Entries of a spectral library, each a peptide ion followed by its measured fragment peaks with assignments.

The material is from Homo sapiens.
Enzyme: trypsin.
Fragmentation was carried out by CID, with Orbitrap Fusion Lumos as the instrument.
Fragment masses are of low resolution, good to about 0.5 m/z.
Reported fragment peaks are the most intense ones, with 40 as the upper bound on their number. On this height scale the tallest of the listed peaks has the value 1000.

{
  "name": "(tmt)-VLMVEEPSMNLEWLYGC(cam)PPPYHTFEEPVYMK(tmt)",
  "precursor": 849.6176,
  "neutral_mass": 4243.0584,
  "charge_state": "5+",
  "peak_list": [[376.39, 304, "y1"], [433.86, 292, "y5^2"], [507.38, 285, "y2"], [655.66, 1000], [670.42, 562, "y3"], [671.42, 193, "y3 iso1"], [672.42, 261, "b4"], [708.82, 272, "y15^3"], [727.79, 276, "y16^3"], [737.12, 296, "b11^2"], [782.23, 646, "y17^3"], [783.04, 167], [801.55, 438, "b5"], [802.57, 251, "b5 iso1"], [820.03, 272, "y18^3"], [838.15, 181], [881.68, 239], [882.58, 249], [894.70, 535], [895.40, 336], [925.09, 360, "y20^3"], [930.53, 470, "b6"], [931.44, 297, "b6 iso1"], [935.55, 312], [951.42, 581], [968.29, 276], [982.76, 576, "y14^2"], [983.54, 404], [1000.87, 321, "y22^3"], [1032.73, 416, "b15^2"], [1033.63, 166], [1061.21, 192, "b16^2"], [1062.10, 152], [1105.97, 762, "y25^3"], [1106.70, 172, "y7-H2O"], [1127.40, 403], [1141.33, 316, "b17^2"], [1186.80, 157], [1192.50, 309], [1225.20, 149]]
}
Probability correct: 0.99

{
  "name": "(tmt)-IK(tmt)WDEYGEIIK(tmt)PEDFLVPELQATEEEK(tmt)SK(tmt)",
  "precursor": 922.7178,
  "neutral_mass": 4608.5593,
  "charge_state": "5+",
  "peak_list": [[501.27, 324, "b4^2"], [616.61, 237], [655.03, 225, "y7^2"], [688.50, 473], [690.65, 196, "y8^2"], [740.50, 339, "b8^2"], [754.46, 224, "y9^2"], [763.93, 209], [797.11, 229, "b9^2"], [802.20, 1000, "b14^3"], [802.85, 305], [814.83, 198], [821.35, 247], [851.28, 549, "b15^3"], [879.83, 319], [888.94, 823, "b16^3"], [889.59, 239], [901.75, 272], [906.78, 229], [911.20, 196], [914.06, 192], [973.78, 203, "y13^2"], [1006.84, 203, "y20^3"], [1012.77, 223], [1032.32, 323, "b11^2"], [1055.84, 281], [1096.31, 198], [1103.84, 531, "y15^2"], [1104.71, 182], [1106.67, 241, "y23^3"], [1114.11, 606], [1114.97, 784], [1147.80, 256], [1161.12, 349, "y16^2"], [1203.93, 527, "y25^3"], [1227.76, 209], [1274.33, 274, "y18^2"], [1333.03, 234, "b16^2"], [1382.42, 564, "b17^2"], [1383.31, 236]]
}
Probability correct: 0.99

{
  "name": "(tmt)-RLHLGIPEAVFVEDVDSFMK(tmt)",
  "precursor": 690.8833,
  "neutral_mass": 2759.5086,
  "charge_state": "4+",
  "peak_list": [[375.31, 44, "b4^2"], [376.31, 220, "y1"], [377.30, 35, "y1 iso1"], [489.32, 80, "y2-H2O"], [507.36, 449, "y2"], [508.39, 102, "y2 iso1"], [602.89, 176, "b14^3"], [617.69, 38], [626.65, 50], [635.98, 176, "b15^3"], [654.44, 66, "y3"], [658.63, 102, "b10^2"], [673.81, 74], [674.50, 234], [675.45, 66], [679.20, 82], [682.31, 78], [684.74, 76], [697.37, 89], [703.41, 184, "b17^3"], [704.50, 38], [731.90, 37, "b11^2"], [736.85, 77], [741.48, 80, "y4"], [742.95, 129], [746.41, 1000], [752.37, 394, "b18^3"], [753.43, 38], [790.03, 41], [792.14, 38], [795.91, 294, "b19^3"], [796.59, 273], [839.67, 87], [846.47, 62], [856.38, 55, "y5"], [903.75, 114, "b14^2"], [904.53, 52], [953.63, 60], [1045.32, 60], [1054.22, 47]]
}
Probability correct: 0.99